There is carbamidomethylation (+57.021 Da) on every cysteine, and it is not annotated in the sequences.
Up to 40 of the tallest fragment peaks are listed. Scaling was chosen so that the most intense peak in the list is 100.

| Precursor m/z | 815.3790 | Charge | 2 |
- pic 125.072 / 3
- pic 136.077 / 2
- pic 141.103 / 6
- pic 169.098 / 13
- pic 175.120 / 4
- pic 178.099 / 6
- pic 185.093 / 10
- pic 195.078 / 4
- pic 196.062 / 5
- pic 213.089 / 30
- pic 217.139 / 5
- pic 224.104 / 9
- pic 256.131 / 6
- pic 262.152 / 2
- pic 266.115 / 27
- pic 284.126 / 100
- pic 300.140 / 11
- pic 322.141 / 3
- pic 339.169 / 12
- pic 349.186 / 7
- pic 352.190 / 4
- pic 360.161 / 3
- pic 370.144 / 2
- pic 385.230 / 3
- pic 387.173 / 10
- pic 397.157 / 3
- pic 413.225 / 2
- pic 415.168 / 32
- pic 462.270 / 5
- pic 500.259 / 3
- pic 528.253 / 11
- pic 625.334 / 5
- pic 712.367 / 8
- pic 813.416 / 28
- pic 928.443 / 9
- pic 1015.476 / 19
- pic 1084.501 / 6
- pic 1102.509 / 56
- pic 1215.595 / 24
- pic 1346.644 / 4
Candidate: DPAMISSDTSYLSSR
Probability: 99%
Chemical formula: C67H108N18O27S
Monoisotopic mass: 1628.7352 Da
Explained intensity: 89%
Backbone bonds with an ion: 13 of 14
Protein: 1-aminocyclopropane-1-carboxylate synthase-like protein 1 (ACCS, Q96QU6)
What each peak is:
- pic 125.072 / 3 unassigned
- pic 136.077 / 2 imm. Y
- pic 141.103 / 6 internal-PA-CO
- pic 169.098 / 13 internal-PA
- pic 175.120 / 4 y1
- pic 178.099 / 6 unassigned
- pic 185.093 / 10 a2
- pic 195.078 / 4 b2-H2O
- pic 196.062 / 5 unassigned
- pic 213.089 / 30 b2
- pic 217.139 / 5 unassigned
- pic 224.104 / 9 unassigned
- pic 256.131 / 6 a3
- pic 262.152 / 2 y2
- pic 266.115 / 27 b3-H2O
- pic 284.126 / 100 b3
- pic 300.140 / 11 internal-PAM
- pic 322.141 / 3 unassigned
- pic 339.169 / 12 unassigned
- pic 349.186 / 7 y3
- pic 352.190 / 4 unassigned
- pic 360.161 / 3 unassigned
- pic 370.144 / 2 unassigned
- pic 385.230 / 3 unassigned
- pic 387.173 / 10 a4
- pic 397.157 / 3 b4-H2O
- pic 413.225 / 2 internal-PAMI
- pic 415.168 / 32 b4
- pic 462.270 / 5 y4
- pic 500.259 / 3 a5
- pic 528.253 / 11 b5
- pic 625.334 / 5 y5
- pic 712.367 / 8 y6
- pic 813.416 / 28 y7
- pic 928.443 / 9 y8
- pic 1015.476 / 19 y9
- pic 1084.501 / 6 y10-H2O
- pic 1102.509 / 56 y10
- pic 1215.595 / 24 y11
- pic 1346.644 / 4 y12

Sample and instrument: Species: Homo sapiens. The method of fragmentation was HCD.